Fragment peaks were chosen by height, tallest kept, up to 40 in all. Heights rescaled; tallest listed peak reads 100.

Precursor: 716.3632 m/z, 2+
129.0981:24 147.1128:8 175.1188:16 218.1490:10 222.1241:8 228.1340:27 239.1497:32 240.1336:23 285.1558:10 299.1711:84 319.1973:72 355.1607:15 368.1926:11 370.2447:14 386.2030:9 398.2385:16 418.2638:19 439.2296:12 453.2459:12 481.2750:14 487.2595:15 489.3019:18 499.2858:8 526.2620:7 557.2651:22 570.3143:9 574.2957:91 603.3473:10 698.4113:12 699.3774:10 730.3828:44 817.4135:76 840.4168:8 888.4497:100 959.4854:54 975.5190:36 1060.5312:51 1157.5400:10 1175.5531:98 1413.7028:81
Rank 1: QKDTAASGVPTSNR
Estimated confidence: 0.99
Elemental formula: C57H98N20O23
Error: +0.3 ppm
Measured neutral mass: 1430.712 Da
Order not fixed by the main ion series: Q1-K2, G8-V9, P10-N13
What each peak is:
888.4497,y(9)
1175.5531,y(12)
574.2957,y(5)
817.4135,y(8)
959.4854,y(10)
1060.5312,y(11)
730.3828,y(7)
239.1497,b(2)-H2O
240.1336,b(2)-NH3
557.2651,y(5)-NH3
175.1188,y(1)
355.1607,b(3)-NH3
1157.5400,y(12)-H2O
840.4168,b(9)-H2O
526.2620,b(5)-H2O

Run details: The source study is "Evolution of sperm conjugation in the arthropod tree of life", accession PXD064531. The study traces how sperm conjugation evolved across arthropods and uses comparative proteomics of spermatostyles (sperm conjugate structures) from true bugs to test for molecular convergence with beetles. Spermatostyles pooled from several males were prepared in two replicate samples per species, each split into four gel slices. Sample conditions: organism: Cuerna striata; material: spermatostyles (pooled from several males); extract: SDS-PAGE gel slice, in-gel tryptic digest; fraction: gel slice 3. The enzyme used for digestion was trypsin. Run on Orbitrap Fusion Lumos.